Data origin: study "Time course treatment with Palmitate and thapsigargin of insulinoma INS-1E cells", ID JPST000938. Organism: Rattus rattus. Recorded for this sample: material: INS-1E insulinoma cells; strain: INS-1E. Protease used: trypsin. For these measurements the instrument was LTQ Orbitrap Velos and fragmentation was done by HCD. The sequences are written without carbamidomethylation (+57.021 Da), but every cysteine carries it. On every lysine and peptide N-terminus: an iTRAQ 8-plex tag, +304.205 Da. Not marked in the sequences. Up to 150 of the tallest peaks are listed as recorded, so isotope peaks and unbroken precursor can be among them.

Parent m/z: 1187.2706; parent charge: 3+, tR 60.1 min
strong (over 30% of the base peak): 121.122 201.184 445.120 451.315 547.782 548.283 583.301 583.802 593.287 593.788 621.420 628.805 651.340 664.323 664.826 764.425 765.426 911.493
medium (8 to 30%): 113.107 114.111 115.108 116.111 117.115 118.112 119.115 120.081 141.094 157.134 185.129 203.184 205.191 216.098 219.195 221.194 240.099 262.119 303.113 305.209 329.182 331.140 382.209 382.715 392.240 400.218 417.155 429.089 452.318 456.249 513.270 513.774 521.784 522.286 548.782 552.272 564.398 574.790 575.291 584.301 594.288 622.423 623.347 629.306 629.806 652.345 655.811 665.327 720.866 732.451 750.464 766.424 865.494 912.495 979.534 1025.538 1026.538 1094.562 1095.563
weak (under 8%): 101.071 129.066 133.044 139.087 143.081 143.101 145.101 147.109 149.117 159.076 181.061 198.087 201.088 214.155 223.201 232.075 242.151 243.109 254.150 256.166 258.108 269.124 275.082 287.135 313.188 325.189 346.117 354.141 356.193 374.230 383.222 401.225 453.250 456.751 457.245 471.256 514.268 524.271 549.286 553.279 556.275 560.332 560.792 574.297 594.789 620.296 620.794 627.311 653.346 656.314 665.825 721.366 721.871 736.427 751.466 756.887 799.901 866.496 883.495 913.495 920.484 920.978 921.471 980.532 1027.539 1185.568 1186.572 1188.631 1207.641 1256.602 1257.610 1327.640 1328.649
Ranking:
* SCVLFNCAALASQIAAEQNLDNDEGLK, probability 99%
Chemical formula: C137[13C]14H247N41[15N]2O51S2
Precursor error: -0.2 ppm
Matched intensity: 48%
Bonds covered: 17 of 26
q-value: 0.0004
From protein: Programmed cell death 6-interacting protein (Pdcd6ip, Q9QZA2)
Protein positions: 121-147
Precursor neutral mass: 3558.790 Da
Peak identities: 451.315 is y(1), 564.398 is y(2), 621.420 is y(3), 750.464 is y(4), 865.494 is y(5), 979.534 is y(6), 1094.562 is y(7), 547.782 is y(7)(2+), 1207.641 is y(8), 392.240 is b(1), 552.272 is b(2), 651.340 is b(3), 764.425 is b(4), 911.493 is b(5), 1025.538 is b(6), 1185.568 is b(7), 1256.602 is b(8), 1327.640 is b(9), 732.451 is y(4)-H2O, 524.271 is a(2), 623.347 is a(3), 736.427 is a(4), 883.495 is a(5), 256.166 is int AAL, 269.124 is int ASQ-H2O, 287.135 is int ASQ, 303.113 is int CAA, 313.188 is int QIA, 329.182 is int SQI, 346.117 is int NCA, 356.193 is int QNL, 400.218 is int LASQ, 417.155 is int NCAA, 101.071 is imm. Q, 133.044 is imm. C(cam), 305.209 is tag ion, 113.107 is reporter ion, 114.111 is reporter ion, 115.108 is reporter ion, 116.111 is reporter ion, 117.115 is reporter ion, 118.112 is reporter ion, 119.115 is reporter ion, 121.122 is reporter ion, 401.225 is int LASQ iso1, 452.318 is y(1) iso1, 548.283 is y(7)(2+) iso1, 548.782 is y(7)(2+) iso2, 549.286 is y(7)(2+) iso3, 553.279 is b(2) iso1, 622.423 is y(3) iso1, 652.345 is b(3) iso1, 653.346 is b(3) iso2, 751.466 is y(4) iso1, 765.426 is b(4) iso1, 766.424 is b(4) iso2, 866.496 is y(5) iso1, 912.495 is b(5) iso1, 913.495 is b(5) iso2, 980.532 is y(6) iso1, 1026.538 is b(6) iso1, 1027.539 is b(6) iso2, 1095.563 is y(7) iso1, 1186.572 is b(7) iso1, 1257.610 is b(8) iso1, 1328.649 is b(9) iso1